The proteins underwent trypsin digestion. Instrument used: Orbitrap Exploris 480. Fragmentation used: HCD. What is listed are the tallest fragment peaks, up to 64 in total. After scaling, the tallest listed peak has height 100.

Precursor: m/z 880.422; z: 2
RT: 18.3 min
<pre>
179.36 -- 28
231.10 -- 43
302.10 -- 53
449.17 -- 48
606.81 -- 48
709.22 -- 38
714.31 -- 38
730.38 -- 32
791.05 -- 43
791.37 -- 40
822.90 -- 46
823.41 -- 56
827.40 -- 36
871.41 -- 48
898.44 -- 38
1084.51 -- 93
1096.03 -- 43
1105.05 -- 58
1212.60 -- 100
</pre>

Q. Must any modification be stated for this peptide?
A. No modification to report.

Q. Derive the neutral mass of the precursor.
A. 1758.829 Da, calculated as (m/z − 1.00728) × 2.

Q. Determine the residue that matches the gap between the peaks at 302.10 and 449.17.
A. The two peaks differ by 147.07; this matches phenylalanine (F), residue mass 147.07.

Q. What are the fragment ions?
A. {"1212.60": "y(11)", "1084.51": "y(10)", "823.41": "y(15)²⁺ M+1", "302.10": "b(3)", "606.81": "y(11)²⁺", "871.41": "precursor-H2O²⁺", "449.17": "b(4)", "822.90": "y(15)²⁺", "898.44": "y(8)", "714.31": "y(6)", "827.40": "y(7)"}

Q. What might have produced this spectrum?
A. DGEFVKADALHEESGR
Probability: 99%

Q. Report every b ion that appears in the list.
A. b3 and b4.

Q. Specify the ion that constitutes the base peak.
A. The identity of the m/z 1212.60 peak is y(11): the last 11 residues (KADALHEESGR), charge 1+.